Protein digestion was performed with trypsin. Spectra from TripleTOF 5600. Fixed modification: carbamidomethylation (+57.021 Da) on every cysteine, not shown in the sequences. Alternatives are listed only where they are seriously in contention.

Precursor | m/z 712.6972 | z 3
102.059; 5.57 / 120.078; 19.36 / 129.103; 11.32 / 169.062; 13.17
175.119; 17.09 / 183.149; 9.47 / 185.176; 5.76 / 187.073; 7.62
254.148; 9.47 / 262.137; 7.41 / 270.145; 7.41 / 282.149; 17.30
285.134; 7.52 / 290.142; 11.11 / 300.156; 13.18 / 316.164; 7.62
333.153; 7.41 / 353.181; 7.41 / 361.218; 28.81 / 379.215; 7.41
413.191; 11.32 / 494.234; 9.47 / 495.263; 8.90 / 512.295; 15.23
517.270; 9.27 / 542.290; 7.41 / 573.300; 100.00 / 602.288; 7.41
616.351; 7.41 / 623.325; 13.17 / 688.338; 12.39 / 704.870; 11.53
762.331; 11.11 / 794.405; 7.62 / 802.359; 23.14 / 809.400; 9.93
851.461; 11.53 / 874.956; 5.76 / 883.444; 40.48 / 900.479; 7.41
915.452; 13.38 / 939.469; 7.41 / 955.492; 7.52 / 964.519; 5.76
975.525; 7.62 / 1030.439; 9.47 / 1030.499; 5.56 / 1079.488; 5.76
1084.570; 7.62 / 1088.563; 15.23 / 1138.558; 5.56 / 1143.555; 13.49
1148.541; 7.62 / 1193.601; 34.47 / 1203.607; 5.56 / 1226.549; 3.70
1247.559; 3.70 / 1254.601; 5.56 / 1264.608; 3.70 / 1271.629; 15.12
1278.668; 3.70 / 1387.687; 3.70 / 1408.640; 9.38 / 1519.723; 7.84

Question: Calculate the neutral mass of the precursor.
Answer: Neutral mass: 2135.070 Da; formula: (m/z − 1.00728) × 3.

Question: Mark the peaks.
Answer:
* 120.078 = imm F
* 169.062 = b2-18
* 175.119 = y1
* 187.073 = b2
* 282.149 = b3-18
* 285.134 = int FH
* 300.156 = b3
* 353.181 = b4-18
* 361.218 = y3
* 413.191 = int FHQ
* 494.234 = int HQLD
* 573.300 = y5
* 688.338 = y6
* 802.359 = y7
* 883.444 = y15^2+
* 915.452 = y8
* 975.525 = y17^2+
* 1030.499 = y9
* 1143.555 = y10
* 1203.607 = b11-18
* 1254.601 = y11-17
* 1271.629 = y11

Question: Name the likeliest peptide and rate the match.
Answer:
#1 EGLAPLFHQLDINDPDSVR, 0.99

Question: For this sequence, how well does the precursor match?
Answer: The expected m/z is 712.6955, making the error +2.4 ppm.

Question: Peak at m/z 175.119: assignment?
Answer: m/z 175.119: y1, the last residue (R), charge 1+.